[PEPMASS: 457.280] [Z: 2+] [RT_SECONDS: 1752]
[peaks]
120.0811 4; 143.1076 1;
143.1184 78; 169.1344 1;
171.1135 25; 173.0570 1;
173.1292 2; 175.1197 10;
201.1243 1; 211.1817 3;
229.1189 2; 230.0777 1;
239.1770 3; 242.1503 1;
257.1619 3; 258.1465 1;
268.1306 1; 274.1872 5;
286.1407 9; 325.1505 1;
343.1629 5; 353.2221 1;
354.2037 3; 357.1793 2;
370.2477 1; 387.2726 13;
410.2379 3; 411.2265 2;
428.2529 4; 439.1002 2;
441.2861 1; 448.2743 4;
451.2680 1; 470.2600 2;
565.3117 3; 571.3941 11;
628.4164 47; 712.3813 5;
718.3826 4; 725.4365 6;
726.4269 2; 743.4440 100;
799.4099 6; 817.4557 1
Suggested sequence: GLDGLALVR (confidence 0.99)
Mods: none
Calculated mass: 912.5393 Da
From protein: DRTGG domain-containing protein (DVU_3031, Q726S5)
Location: 124-132
Organism: Nitratidesulfovibrio vulgaris
Measured neutral mass: 912.545 Da
Order not fixed by the main ion series: G1-L2, L5-A6
Identified fragments:
- a2, 143.1184
- b2, 171.1135
- int. DG, 173.0570
- y1, 175.1197
- int. LD-CO, 201.1243
- int. LD, 229.1189
- int. GLA, 242.1503
- y2-NH3, 257.1619
- a3, 258.1465
- b3-H2O, 268.1306
- y2, 274.1872
- b3, 286.1407
- b4-H2O, 325.1505
- b4, 343.1629
- int. DGLA, 357.1793
- y3-NH3, 370.2477
- y3, 387.2726
- y4-NH3, 441.2861
- p-H2O²⁺, 448.2743
- y5, 571.3941
- y6, 628.4164
- y7-H2O, 725.4365
- y7, 743.4440

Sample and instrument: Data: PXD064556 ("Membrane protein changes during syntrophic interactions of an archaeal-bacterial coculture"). The study's record names Nitratidesulfovibrio vulgaris str. Hildenborough and Methanococcus maripaludis S2. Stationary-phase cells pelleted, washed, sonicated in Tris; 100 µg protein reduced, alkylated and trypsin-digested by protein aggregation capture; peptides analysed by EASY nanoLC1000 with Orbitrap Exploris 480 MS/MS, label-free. Digestion of the proteins employed trypsin. Tandem mass spectra were obtained on Orbitrap Exploris 480 by means of HCD fragmentation.